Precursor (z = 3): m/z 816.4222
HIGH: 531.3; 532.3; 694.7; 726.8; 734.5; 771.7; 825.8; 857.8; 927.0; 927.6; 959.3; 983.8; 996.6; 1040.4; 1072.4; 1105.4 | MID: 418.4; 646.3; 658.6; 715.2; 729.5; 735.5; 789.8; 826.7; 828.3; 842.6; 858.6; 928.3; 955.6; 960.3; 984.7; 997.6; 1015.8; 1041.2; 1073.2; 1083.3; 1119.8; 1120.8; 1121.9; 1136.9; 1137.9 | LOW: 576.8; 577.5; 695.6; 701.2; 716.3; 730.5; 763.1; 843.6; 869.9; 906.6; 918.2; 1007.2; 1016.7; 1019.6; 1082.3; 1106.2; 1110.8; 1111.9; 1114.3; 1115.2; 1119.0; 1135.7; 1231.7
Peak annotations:
- 531.3: y4
- 646.3: y5 +D
- 1019.6: y8 +LLM(+15.99)
- 726.8: y11++ +RYL
- 857.8: y13++ +FD
- 734.5: b4
- 996.6: b6 +FD
- 576.8: b7++ +R
- 658.6: b8++ +Y
- 715.2: b9++ +L
- 771.7: b10++ +L
- 828.3: b11++ +L
- 959.3: b13++ +M(+15.99)D
- 1135.7: b7-NH3
- 418.4: b1 or y3
- 1015.8: b14++ or y16++
- 532.3: y4 M+1
- 735.5: b4 M+1
- 997.6: b6 M+1
Best candidate: (+304.21)-LNSDFDRYLLLM(+15.99)DLQDR
Confidence: firm
PTMs: an iTRAQ 8-plex tag on the N-terminus and oxidation on M12; Chemical formula: C100[13C]7H171N28[15N]O34S; Mass error: -0.9 ppm; Intensity explained: 40%; Bonds covered: 9 of 16; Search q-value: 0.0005; From protein: NADP-dependent malic enzyme (Me1, P13697); Neutral mass: 2446.245 Da

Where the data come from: The sample is from Rattus rattus. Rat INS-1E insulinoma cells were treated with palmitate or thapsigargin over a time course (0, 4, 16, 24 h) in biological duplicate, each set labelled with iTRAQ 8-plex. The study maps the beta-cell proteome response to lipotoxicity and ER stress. Enzymatic digestion was performed using trypsin. The peptide ions were fragmented by CID; the mass spectrometer was LTQ Orbitrap Velos. Fragment masses are of low resolution, good to about 0.5 m/z.